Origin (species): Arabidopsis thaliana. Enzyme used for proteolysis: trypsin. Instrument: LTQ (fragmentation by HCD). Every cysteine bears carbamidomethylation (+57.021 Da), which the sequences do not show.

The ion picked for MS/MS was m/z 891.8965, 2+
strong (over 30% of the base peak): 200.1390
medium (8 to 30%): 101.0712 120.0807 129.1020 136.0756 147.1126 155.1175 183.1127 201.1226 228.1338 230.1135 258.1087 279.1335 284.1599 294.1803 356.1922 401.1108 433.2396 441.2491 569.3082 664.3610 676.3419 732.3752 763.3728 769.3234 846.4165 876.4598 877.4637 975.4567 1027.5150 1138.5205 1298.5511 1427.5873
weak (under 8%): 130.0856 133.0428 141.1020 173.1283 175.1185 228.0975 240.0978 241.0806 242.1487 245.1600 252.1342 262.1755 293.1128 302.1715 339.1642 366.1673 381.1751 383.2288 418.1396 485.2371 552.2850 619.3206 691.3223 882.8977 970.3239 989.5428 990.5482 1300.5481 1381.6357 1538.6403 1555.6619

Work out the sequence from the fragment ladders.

Given a precursor m/z of 891.8965 and a charge of 2+, the neutral mass equals 1781.778 Da.

y series, reading in from the C-terminus, initial value water plus a proton (19.018):
y1 147.1126: +128.0948 = K
y2 294.1803: +147.0677 = F
y3 441.2491: +147.0688 = F
y4 569.3082: +128.0591 = Q
y5 732.3752: +163.0670 = Y
y6 846.4165: +114.0413 = N
y7 975.4567: +129.0402 = E
y8 1138.5205: +163.0638 = Y
y9 1298.5511: +160.0306 = C(+57.02)
y10 1427.5873: +129.0362 = E
y11 1555.6619: +128.0746 = Q
From: last y ion; to: whole peptide (MH+); difference: 227.12 = a gap that could be A + R, or L/I + N, or Q + V

The b series goes from the N-terminus, and its starting value is a proton (1.007):
b2 228.1338: +227.1265 = a gap that could be A + R, or L/I + N, or Q + V
b3 356.1922: +128.0584 = Q
b4 485.2371: +129.0449 = E

Together the steps give [227.1265 Da]QECYENYQFFK, with each open stretch written as its mass.

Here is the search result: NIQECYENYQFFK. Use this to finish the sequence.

NI accounts for the 227.1265 gap (calc. 227.127).
Whole peptide: calculated 1781.772 Da, measured 1781.778.

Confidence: very high
Identified fragments:
| m/z | ion |
|---|---|
| 200.14 | a2 |
| 228.13 | b2 |
| 101.07 | Q immonium |
| 147.11 | y1 |
| 441.25 | y3 |
| 294.18 | y2 |
| 356.19 | b3 |
| 258.11 | internal QE |
| 136.08 | Y immonium |
| 1298.55 | y9 |
| 1427.59 | y10 |
| 846.42 | y6 |
| 1138.52 | y8 |
| 120.08 | F immonium |
| 769.32 | y11-H2O++ |
| 975.46 | y7 |
| 569.31 | y4 |
| 129.10 | y1-H2O |
| 230.11 | internal QE-CO |
| 732.38 | y5 |
| 133.04 | C(cam) immonium |
| 130.09 | y1-NH3 |
| 1538.64 | y11-NH3 |
| 242.15 | internal IQ |
| 1555.66 | y11 |
| 552.29 | y4-NH3 |
| 240.10 | internal QE-H2O |
| 339.16 | b3-NH3 |
| 485.24 | b4 |
| 418.14 | internal QEC |
| 293.11 | internal YE |
| 882.90 | precursor-H2O++ |